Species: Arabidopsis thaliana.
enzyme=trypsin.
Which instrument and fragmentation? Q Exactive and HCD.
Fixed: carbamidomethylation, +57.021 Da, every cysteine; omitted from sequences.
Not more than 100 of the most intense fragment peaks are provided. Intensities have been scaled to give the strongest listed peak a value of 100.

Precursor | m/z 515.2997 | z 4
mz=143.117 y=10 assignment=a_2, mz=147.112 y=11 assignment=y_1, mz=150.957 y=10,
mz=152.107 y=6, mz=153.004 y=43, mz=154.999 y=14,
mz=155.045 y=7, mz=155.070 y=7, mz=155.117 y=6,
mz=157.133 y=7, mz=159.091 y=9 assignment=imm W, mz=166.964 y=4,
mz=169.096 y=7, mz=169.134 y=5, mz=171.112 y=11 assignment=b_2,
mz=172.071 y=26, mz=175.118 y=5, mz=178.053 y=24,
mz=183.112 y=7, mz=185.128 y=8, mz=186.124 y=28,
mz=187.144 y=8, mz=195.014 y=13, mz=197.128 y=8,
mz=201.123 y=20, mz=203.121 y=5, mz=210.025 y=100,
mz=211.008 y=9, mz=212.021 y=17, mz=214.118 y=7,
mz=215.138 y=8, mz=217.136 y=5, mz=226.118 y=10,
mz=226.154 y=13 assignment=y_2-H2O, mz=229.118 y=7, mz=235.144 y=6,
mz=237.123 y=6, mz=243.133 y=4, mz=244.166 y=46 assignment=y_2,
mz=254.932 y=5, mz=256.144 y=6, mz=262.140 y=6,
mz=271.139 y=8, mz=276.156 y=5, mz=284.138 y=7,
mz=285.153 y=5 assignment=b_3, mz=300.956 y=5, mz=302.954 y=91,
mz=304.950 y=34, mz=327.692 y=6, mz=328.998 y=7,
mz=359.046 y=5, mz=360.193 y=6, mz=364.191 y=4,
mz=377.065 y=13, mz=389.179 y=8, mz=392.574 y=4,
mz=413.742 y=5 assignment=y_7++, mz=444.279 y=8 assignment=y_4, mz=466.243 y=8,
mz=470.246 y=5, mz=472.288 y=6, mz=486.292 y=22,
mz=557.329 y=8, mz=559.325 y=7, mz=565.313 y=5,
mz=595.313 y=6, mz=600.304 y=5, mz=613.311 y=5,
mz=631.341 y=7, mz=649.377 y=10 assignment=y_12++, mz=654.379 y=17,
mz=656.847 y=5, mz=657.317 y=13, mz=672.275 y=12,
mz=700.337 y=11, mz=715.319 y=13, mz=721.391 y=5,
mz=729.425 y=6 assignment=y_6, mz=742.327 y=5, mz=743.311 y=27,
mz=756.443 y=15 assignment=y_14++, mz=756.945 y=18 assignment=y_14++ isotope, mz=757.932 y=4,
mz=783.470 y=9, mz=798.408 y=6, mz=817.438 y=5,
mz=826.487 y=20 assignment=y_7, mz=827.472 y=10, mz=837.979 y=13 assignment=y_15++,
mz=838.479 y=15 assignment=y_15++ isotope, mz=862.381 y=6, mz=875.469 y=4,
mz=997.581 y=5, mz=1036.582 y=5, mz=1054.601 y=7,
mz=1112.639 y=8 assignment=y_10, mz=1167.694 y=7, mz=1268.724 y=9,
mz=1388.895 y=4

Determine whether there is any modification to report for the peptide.
Modifications to report: none.

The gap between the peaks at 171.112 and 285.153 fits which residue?
Difference 114.041, in line with asparagine (N) (residue mass 114.043).

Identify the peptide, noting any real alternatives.
LGNVYTIGKGTKPWVSLPK (secure, 99%)

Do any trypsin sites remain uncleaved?
Number missed: 1, directly after K9.

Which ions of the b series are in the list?
b2 and b3.

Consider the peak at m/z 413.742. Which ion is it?
The identity of the m/z 413.742 peak is y_7++: the last 7 residues (PWVSLPK), charge 2+.